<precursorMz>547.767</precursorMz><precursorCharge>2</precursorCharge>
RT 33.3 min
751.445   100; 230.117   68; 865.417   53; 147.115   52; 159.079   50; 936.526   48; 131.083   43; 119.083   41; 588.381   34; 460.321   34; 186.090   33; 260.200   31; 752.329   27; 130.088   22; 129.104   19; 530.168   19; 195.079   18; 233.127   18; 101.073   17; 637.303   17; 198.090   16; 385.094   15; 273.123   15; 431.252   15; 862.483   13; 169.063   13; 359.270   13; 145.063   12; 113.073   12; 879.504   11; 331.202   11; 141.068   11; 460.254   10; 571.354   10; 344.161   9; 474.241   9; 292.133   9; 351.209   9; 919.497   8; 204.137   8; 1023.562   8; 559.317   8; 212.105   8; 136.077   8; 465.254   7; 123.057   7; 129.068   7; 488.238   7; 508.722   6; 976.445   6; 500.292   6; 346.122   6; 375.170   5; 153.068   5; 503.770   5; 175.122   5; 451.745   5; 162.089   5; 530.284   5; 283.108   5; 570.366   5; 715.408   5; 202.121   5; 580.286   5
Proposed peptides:
  TQIDGDNFGK 0.99
Molecular formula: C46H71N13O18; Explained intensity: 30%; Cleavages seen: 8 of 9
Peak identities: 101.073 = imm Q, 129.104 = y1-H2O+, 130.088 = y1-NH3+, 147.115 = y1+, 202.121 = a2+, 204.137 = y2+, 212.105 = b2-H2O+, 230.117 = b2+, 351.209 = y3+, 465.254 = y4+, 488.238 = y9-H2O++, 580.286 = y5+, 637.303 = y6+, 752.329 = y7+, 865.417 = y8+, 976.445 = y9-NH3+
Probable second peptide in the scan: ASGQYQTVIK, 2+, precursor 547.80. Ions: 159.079 = b2+, 260.200 = y2+, 344.161 = b4+, 359.270 = y3+, 460.321 = y4+, 588.381 = y5+, 751.445 = y6+, 879.504 = y7+, 936.526 = y8+, 1023.562 = y9+

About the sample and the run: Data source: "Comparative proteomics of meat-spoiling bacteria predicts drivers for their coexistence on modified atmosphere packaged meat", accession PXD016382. Sample details: material: bacterial cells; medium: meat simulation medium; time: exponential growth phase. Proteolytic enzyme: trypsin. Spectra from Q Exactive HF-X, fragmentation method HCD.